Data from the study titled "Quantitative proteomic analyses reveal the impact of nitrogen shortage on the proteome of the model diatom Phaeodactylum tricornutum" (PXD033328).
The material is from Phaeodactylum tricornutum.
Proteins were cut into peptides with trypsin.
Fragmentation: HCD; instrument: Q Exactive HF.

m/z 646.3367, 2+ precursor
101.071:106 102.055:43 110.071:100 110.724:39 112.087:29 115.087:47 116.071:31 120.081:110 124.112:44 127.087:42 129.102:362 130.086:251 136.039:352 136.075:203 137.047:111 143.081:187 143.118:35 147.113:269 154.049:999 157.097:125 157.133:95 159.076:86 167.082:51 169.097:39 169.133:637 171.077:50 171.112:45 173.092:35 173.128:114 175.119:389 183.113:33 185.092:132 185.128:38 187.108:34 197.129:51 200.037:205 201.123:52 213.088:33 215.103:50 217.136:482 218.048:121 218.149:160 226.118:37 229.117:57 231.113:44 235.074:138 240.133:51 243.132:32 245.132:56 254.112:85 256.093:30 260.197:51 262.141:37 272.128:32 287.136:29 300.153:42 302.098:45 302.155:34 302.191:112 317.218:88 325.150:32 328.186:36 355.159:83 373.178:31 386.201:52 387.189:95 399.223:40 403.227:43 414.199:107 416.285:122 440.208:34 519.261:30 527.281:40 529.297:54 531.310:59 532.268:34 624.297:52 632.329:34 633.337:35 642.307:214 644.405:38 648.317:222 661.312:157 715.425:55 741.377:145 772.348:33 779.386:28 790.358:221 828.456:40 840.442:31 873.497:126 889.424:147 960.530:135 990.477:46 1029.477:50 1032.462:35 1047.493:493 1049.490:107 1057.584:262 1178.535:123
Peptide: SM[Oxidation]PSSAALDVVAK (confidence 90%)
PTMs: oxidation on M2; Monoisotopic mass: 1290.6490 Da; Explained intensity: 20%; Backbone bonds with an ion: 9 of 12; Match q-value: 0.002; Protein match: Alpha-D-phosphohexomutase alpha/beta/alpha domain-containing protein (PTTT1_LOCUS28032, A0A8J9X4X3); Protein positions: 102-114; Protein's organism: Phaeodactylum tricornutum
Fragment assignments:
| m/z | ion |
|---|---|
| 147.11 | y1+ |
| 218.15 | y2+ |
| 317.22 | y3+ |
| 416.29 | y4+ |
| 531.31 | y5+ |
| 715.43 | y7+ |
| 873.50 | y9+ |
| 960.53 | y10+ |
| 1057.58 | y11+ |
| 529.30 | y11++ |
| 235.07 | b2+ |
| 129.10 | y1-H2O+ |
| 130.09 | y1-NH3+ |
| 201.12 | y2-NH3+ |
| 171.08 | b2-CH4SO+ |
| 355.16 | b4-CH4SO+ |
Likely co-fragmented peptide: IMGTVEEEVER/2 at m/z 646.31, with y1+ 175.12, b2+ 245.13, b3+ 302.16, y3+ 403.23, y4+ 532.27, y5+ 661.31, y6+ 790.36, y7+ 889.42, y8+ 990.48, y9+ 1047.49, y10+ 1178.54